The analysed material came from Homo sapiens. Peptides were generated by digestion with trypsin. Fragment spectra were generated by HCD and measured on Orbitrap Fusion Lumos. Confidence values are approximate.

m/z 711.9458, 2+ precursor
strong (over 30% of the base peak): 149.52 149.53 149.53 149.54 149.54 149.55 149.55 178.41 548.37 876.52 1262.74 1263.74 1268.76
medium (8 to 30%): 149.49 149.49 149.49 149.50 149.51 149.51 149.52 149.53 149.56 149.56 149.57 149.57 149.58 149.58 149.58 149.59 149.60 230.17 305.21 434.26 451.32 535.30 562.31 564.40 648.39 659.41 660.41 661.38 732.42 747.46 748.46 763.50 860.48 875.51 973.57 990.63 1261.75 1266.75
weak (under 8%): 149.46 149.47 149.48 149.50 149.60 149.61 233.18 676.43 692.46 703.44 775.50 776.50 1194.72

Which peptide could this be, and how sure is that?
[+304.2071]-ETIVQPK[+304.2071]
Confidence: high, 99%
Other contenders: none close

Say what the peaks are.
cleaved tag 305.21
b1 434.26
y1 451.32
b2 535.30
y2 548.37
b3 648.39
y3-NH3 659.41
y3 676.43
b4 747.46
y4 775.50
b5 875.51
Likely also present: [+304.2071]-EQVAQLK[+304.2071], 2+, precursor 712.44. Ions: b2 562.31, y2 564.40, b3 661.38, y3 692.46, b4 732.42, y4 763.50, b5 860.48, b6 973.57, y6 990.63